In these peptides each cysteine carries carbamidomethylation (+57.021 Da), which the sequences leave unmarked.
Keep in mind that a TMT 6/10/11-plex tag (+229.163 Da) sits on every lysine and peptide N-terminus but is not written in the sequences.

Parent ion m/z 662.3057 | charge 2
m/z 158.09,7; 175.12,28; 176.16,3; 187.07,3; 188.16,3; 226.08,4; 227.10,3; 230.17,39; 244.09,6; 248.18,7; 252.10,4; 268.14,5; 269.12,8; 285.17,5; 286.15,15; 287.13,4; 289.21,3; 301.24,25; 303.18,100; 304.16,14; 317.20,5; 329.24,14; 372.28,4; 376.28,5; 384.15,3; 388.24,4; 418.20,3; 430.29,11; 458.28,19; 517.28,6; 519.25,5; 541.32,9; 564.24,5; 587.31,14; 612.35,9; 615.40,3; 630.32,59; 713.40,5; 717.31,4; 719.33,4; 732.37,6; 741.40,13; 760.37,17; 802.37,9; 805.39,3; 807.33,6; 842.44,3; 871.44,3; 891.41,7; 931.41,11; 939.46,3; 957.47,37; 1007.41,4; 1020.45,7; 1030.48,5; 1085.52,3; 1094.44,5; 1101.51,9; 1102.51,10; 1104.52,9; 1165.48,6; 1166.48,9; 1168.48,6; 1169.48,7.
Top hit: SAEGGEMEER [very strong]
Modified residues: only the fixed ones; Elemental formula: C49[13C]4H87N14[15N]O22S; Monoisotopic mass: 1322.5975 Da; Precursor error: -0.5 ppm; Share of listed intensity explained: 26%; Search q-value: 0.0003; Protein: Plasma membrane calcium-transporting ATPase 3 (Atp2b3, Q64568); Species: Rattus norvegicus
Fragment annotation:
m/z 158.09,7 <y1-17>; 175.12,28 <y1>; 176.16,3 <unassigned>; 187.07,3 <unassigned>; 188.16,3 <unassigned>; 226.08,4 <unassigned>; 227.10,3 <unassigned>; 230.17,39 <intact tag>; 244.09,6 <unassigned>; 248.18,7 <unassigned>; 252.10,4 <unassigned>; 268.14,5 <unassigned>; 269.12,8 <unassigned>; 285.17,5 <unassigned>; 286.15,15 <y2-18>; 287.13,4 <y2-17>; 289.21,3 <a1>; 301.24,25 <unassigned>; 303.18,100 <unassigned>; 304.16,14 <y2>; 317.20,5 <b1>; 329.24,14 <unassigned>; 372.28,4 <unassigned>; 376.28,5 <unassigned>; 384.15,3 <unassigned>; 388.24,4 <b2>; 418.20,3 <unassigned>; 430.29,11 <unassigned>; 458.28,19 <unassigned>; 517.28,6 <b3>; 519.25,5 <unassigned>; 541.32,9 <unassigned>; 564.24,5 <y4>; 587.31,14 <unassigned>; 612.35,9 <unassigned>; 615.40,3 <unassigned>; 630.32,59 <unassigned>; 713.40,5 <unassigned>; 717.31,4 <unassigned>; 719.33,4 <unassigned>; 732.37,6 <a6>; 741.40,13 <unassigned>; 760.37,17 <b6>; 802.37,9 <unassigned>; 805.39,3 <unassigned>; 807.33,6 <y7>; 842.44,3 <unassigned>; 871.44,3 <unassigned>; 891.41,7 <b7>; 931.41,11 <unassigned>; 939.46,3 <unassigned>; 957.47,37 <unassigned>; 1007.41,4 <y9>; 1020.45,7 <b8>; 1030.48,5 <unassigned>; 1085.52,3 <unassigned>; 1094.44,5 <unassigned>; 1101.51,9 <unassigned>; 1102.51,10 <unassigned>; 1104.52,9 <unassigned>; 1165.48,6 <unassigned>; 1166.48,9 <unassigned>; 1168.48,6 <unassigned>; 1169.48,7 <unassigned>.

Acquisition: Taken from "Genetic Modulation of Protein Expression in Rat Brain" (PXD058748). The sample comes from Rattus norvegicus. Sample details: material: whole brain. Digest: trypsin. Which instrument and fragmentation? Orbitrap Fusion and HCD.